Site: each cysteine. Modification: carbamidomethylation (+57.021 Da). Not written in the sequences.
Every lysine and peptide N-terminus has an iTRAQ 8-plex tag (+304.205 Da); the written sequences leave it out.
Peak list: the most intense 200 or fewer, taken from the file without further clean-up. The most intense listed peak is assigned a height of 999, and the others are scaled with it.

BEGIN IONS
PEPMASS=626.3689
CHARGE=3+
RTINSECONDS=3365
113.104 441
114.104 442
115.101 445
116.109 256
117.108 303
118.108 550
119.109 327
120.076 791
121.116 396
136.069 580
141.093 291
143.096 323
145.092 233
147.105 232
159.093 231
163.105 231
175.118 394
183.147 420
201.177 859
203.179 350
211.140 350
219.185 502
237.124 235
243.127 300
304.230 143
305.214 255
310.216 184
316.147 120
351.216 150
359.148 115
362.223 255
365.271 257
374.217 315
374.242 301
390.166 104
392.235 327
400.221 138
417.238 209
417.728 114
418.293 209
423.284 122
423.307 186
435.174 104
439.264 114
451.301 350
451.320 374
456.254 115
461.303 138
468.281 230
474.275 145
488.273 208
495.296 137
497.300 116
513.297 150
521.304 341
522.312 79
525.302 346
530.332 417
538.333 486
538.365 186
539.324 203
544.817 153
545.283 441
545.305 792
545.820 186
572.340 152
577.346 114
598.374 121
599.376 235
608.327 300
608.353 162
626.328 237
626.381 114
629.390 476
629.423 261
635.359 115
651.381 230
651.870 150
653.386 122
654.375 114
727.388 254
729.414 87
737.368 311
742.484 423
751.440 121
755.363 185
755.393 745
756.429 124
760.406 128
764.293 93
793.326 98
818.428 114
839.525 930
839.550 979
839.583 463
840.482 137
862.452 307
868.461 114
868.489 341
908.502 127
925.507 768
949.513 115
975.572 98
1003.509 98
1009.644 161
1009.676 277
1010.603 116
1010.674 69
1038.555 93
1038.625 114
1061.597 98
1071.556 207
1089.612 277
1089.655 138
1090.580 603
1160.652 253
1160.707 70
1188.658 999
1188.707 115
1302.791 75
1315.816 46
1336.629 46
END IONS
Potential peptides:
1. SFSELGLPLVLIER (0.99)
Modifications: only the fixed ones
Chemical formula: C80[13C]7H145N20[15N]O24
Theoretical neutral mass: 1876.0977 Da
Error: -6.8 ppm
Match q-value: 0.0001
Identified fragments:
m/z 175.118: y1+ +R
m/z 417.238: y3+ +IE
m/z 530.332: y4+ +L
m/z 629.390: y5+ +V
m/z 742.484: y6+ +L
m/z 839.525: y7+ +P
m/z 1009.644: y9+ +GL
m/z 755.393: b4+
m/z 868.461: b5+ +L
m/z 925.507: b6+ +G
m/z 1038.555: b7+ +L
m/z 400.221: y3-NH3+
m/z 513.297: y4-NH3+
m/z 521.304: b2-H2O+
m/z 608.327: b3-H2O+
m/z 737.368: b4-H2O+
m/z 727.388: a4+
m/z 305.214: whole tag
m/z 113.104: reporter
m/z 114.104: reporter
m/z 116.109: reporter
m/z 117.108: reporter
m/z 118.108: reporter
m/z 119.109: reporter
m/z 121.116: reporter
m/z 522.312: b2-H2O+ M+1

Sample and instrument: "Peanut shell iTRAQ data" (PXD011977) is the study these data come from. Sample origin: Arachis hypogaea. Recorded for this sample: run type: fraction series; material: shell; extract: high-pH reversed-phase peptide fraction; itraq channels: mixed treatment conditions. The peptides result from digestion with trypsin. Instrument for these spectra: TripleTOF 5600.